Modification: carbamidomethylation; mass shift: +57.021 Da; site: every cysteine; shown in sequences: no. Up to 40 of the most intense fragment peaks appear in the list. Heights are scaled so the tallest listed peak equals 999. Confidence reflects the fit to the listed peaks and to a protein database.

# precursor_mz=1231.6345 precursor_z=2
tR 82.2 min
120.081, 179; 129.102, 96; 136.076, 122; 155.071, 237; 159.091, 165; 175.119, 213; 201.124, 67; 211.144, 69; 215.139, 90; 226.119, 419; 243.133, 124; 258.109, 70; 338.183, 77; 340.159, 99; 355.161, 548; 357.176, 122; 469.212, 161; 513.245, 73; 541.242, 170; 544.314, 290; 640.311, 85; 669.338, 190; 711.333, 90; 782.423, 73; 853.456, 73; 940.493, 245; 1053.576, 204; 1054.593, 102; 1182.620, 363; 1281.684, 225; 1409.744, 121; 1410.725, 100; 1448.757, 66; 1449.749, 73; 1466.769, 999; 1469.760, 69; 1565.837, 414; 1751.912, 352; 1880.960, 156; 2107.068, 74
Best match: LENPQEWVGQVEISALSLMYR
Match probability: 99%
Mods: none
Molecular formula: C110H172N28O34S
Calculated monoisotopic mass: 2461.2311 Da
Precursor error: +9.5 ppm
Cleavages seen: 15 of 20
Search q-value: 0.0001
Taxon: Homo sapiens
Observed mass: 2461.254 Da
Fragment matches: y1 175.12; y2 338.18; y5 669.34; y6 782.42; y7 853.46; y8 940.49; y9 1053.58; y10 1182.62; y11 1281.68; y12 1409.74; y13 1466.77; y14 1565.84; y15 1751.91; b2 243.13; b3 357.18; b6 711.33; y13-H2O 1448.76; y13-NH3 1449.75; b19-H2O 2107.07; a2 215.14; int. IS 201.12; int. PQ 226.12; int. QE 258.11; int. NPQ 340.16; int. PQE 355.16; int. PQEW 541.24; int. PQEWV 640.31; Imm-Y 136.08; Imm-W 159.09

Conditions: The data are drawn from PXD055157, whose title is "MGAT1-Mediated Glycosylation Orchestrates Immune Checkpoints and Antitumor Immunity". Species sampled: Homo sapiens. NP-40 lysis, anti-Flag M2 immunopurification, 3×Flag peptide elution, on-bead LysC/trypsin digestion, HLB desalting; Evosep LC on CSH C18 column, Q Exactive Plus DDA (top 20, HCD). The sample: strain: MDA-MB-468; material: cell lysate; extract: anti-Flag immunopurification, on-bead digest. Digestion was done with trypsin. MS/MS on Q Exactive Plus, fragmentation by HCD.